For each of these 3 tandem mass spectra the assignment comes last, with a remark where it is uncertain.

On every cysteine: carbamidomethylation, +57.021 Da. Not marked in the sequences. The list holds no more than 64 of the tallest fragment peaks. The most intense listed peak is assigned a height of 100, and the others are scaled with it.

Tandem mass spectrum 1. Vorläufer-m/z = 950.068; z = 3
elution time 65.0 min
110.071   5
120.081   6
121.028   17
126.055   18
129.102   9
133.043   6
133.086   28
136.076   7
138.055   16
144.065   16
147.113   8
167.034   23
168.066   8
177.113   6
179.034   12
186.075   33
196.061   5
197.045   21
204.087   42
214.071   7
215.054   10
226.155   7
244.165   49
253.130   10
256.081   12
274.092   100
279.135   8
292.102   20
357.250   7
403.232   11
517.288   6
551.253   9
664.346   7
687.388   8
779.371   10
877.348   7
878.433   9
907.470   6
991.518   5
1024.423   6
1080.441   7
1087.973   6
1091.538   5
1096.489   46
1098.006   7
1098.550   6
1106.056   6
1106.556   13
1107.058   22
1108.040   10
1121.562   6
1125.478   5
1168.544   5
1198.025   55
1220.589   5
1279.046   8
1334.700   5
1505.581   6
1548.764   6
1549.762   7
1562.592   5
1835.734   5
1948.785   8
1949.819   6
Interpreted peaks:
m/z 120.081: immonium F
m/z 129.102: y1-H2O
m/z 133.043: immonium C(cam)
m/z 136.076: immonium Y
m/z 138.055: ox HexNAc fragment
m/z 144.065: ox HexNAc fragment
m/z 147.113: y1
m/z 168.066: ox HexNAc-2H2O
m/z 186.075: ox HexNAc-H2O
m/z 204.087: ox HexNAc
m/z 226.155: y2-H2O
m/z 244.165: y2
m/z 274.092: ox NeuAc-H2O
m/z 292.102: ox NeuAc
m/z 357.250: y3
m/z 517.288: y4
m/z 687.388: y6
m/z 877.348: b7
m/z 907.470: y8
m/z 1024.423: b8
m/z 1096.489: Y0(2+)
m/z 1125.478: b9
m/z 1168.544: y10
m/z 1198.025: Y1(2+)
m/z 1505.581: b12
m/z 1562.592: b13
m/z 1835.734: b15
m/z 1948.785: b16
Best match: RTCSENEFTCGYGLCIPK, carrying O-linked sugar of composition HexNAc1Hex1NeuAc1 (+656.228 Da) at an undetermined site, probability 0.90

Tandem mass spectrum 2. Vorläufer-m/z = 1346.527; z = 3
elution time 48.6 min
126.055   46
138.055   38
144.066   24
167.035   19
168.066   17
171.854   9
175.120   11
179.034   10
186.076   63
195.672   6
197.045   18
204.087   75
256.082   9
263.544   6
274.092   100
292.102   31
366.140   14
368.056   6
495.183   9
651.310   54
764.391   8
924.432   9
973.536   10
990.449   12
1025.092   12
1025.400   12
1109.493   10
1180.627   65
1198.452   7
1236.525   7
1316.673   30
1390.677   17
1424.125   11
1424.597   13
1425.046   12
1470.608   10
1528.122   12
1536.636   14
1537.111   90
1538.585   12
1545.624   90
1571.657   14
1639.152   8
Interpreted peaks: no ion series assigned
Best match: unknown

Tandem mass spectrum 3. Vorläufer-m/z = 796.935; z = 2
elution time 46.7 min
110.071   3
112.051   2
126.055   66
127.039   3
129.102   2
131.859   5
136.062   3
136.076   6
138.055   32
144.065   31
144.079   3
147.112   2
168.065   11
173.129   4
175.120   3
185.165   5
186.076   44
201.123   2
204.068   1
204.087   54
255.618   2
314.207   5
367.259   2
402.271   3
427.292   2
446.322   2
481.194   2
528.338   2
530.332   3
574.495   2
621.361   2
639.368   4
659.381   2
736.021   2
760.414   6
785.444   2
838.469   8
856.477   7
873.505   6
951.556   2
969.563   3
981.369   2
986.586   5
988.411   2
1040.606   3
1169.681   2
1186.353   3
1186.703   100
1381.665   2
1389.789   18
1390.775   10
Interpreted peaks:
m/z 129.102: y1-H2O
m/z 138.055: ox HexNAc fragment
m/z 144.065: ox HexNAc fragment
m/z 147.112: y1
m/z 168.065: ox HexNAc-2H2O
m/z 173.129: a2
m/z 186.076: ox HexNAc-H2O
m/z 201.123: b2
m/z 204.087: ox HexNAc
m/z 314.207: b3
m/z 402.271: y4
m/z 427.292: b4
m/z 528.338: b5
m/z 530.332: y5
m/z 639.368: b6-H2O
m/z 659.381: y6
m/z 760.414: y7
m/z 785.444: b7
m/z 838.469: b8-H2O
m/z 856.477: b8
m/z 873.505: y8
m/z 951.556: b9-H2O
m/z 969.563: b9
m/z 986.586: y9
m/z 1040.606: b10
m/z 1186.703: Y0
m/z 1389.789: Y1
Best match: SILLTEQALAK and O-linked sugar of composition HexNAc2 (+406.159 Da), position not fixed by the fragments, probability 0.90

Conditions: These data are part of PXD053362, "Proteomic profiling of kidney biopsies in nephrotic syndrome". The sample is from Homo sapiens. Kidney biopsies from children and adults with idiopathic nephrotic syndrome, classified as minimal change disease or focal segmental glomerulosclerosis across three age groups, were laser-microdissected into glomeruli and tubulointerstitium and analysed by label-free proteomics. The aim was to find proteomic patterns related to histological pattern and age. Digestion of the proteins employed trypsin. Acquisition: HCD on Orbitrap Exploris 480.